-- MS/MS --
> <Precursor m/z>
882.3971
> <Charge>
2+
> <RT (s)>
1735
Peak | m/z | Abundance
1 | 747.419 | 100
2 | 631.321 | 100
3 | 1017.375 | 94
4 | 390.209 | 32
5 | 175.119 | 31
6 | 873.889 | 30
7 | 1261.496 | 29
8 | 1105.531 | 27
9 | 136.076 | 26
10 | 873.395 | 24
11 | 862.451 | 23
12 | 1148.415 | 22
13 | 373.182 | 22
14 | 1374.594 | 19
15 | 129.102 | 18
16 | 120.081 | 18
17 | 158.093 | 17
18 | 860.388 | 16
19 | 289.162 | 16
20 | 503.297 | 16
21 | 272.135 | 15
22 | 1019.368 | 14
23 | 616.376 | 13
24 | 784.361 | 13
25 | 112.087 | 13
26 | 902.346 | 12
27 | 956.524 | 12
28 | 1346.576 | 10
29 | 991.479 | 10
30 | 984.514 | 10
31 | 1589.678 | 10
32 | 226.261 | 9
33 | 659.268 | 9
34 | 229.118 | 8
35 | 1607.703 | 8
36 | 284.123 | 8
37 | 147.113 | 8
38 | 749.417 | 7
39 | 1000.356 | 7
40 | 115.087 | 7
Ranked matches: {"C[Pyro-carbamidomethyl]MLDRNEDMLITGGR": "70%"}
Precursor neutral mass: 1762.780 Da
Fragment assignments: 175.119 y(1) | 289.162 y(3) | 390.209 y(4) | 503.297 y(5) | 616.376 y(6) | 747.419 y(7) | 862.451 y(8) | 991.479 y(9) | 1105.531 y(10) | 631.321 y(11)++ | 659.268 b(5) | 902.346 b(7) | 1017.375 b(8) | 1148.415 b(9) | 1261.496 b(10) | 1374.594 b(11) | 1589.678 b(14) | 158.093 y(1)-NH3 | 272.135 y(3)-NH3 | 373.182 y(4)-NH3 | 1000.356 b(8)-NH3 | 873.395 precursor-H2O++ | 873.889 precursor-NH3++ | 229.118 internal LD | 112.087 immonium R-NH3

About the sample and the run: Proteins were proteolysed with trypsin. Spectra were acquired on Orbitrap Exploris 480.